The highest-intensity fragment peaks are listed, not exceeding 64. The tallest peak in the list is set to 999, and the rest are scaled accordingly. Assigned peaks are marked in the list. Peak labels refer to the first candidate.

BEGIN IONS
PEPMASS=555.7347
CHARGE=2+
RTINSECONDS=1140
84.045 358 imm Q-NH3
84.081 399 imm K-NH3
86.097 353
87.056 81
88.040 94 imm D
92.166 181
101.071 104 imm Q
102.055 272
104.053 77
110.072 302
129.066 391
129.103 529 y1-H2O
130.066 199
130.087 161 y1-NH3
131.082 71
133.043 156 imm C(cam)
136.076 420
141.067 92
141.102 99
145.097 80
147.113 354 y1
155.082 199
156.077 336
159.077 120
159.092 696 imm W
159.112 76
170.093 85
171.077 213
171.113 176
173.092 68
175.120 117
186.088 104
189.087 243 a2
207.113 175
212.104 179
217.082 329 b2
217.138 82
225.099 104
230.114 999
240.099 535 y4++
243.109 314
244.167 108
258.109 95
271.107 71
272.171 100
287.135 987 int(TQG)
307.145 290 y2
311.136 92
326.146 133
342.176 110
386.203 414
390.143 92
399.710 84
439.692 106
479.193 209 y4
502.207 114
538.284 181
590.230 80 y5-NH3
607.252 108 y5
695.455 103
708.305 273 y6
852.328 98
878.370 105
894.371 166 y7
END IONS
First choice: TDWTQGDC(cam)K
Confidence: high
Alternative assignments: none in contention
Mods: carbamidomethylation on C8
Bond coverage: 6 of 8
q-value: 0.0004
Protein match: Zinc transporter ZIP12 (Slc39a12, Q5FWH7)
Position in protein: 77-85
Neutral mass: 1109.455 Da
Residues the ladder does not order: T1-D2, G6-D7

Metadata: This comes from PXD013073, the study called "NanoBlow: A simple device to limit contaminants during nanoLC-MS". Sample: Mus musculus. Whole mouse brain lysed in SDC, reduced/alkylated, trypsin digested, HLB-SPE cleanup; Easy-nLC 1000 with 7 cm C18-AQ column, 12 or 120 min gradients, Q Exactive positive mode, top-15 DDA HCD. The sample: material: brain tryptic digest; dose: 100 ng peptide injected. For digestion, trypsin was used. MS instrument: Q Exactive | fragmentation: HCD.